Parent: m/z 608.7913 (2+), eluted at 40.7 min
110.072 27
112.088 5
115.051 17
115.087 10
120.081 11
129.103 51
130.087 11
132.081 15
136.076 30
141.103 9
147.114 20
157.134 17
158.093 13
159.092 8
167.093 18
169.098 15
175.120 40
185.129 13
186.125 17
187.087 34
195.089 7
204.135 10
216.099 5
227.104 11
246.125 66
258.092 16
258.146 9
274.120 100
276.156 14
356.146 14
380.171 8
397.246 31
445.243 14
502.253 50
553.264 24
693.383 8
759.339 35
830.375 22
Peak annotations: y1 +K 147.114; y2 +E 276.156; y4 +PE 502.253; y6 +PC[+57.0215] 759.339; y6²⁺ 380.171; y7 +A 830.375; b2 +SW 274.120; y1-H2O 129.103; y1-NH3 130.087; y2-H2O 258.146; a2 246.125; internal AP-CO 141.103; internal IA-CO 157.134; internal AP 169.098; internal IA 185.129; internal PE 227.104; internal PC[+57.0215] 258.092; internal PEE 356.146; imm W 159.092
Top hit: SWIAPC[+57.0215]PEEK
Assignment confidence: almost certain, 99%
Alternatives: none found
PTMs: carbamidomethylation on C6
Formula: C54H81N13O17S
Intensity explained: 59%
Bond coverage: 6 of 9
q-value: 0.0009
Protein: Phosphatidylinositol-glycan-specific phospholipase D (GPLD1, A0A3Q2LG05)
Location: 782-791
Measured neutral mass: 1215.568 Da

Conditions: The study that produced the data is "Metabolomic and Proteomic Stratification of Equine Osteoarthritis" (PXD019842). Derived from Equus caballus. Sample details: material: synovial fluid; extract: ProteoMiner depleted. The digesting enzyme was trypsin. The peptides were measured on Q Exactive.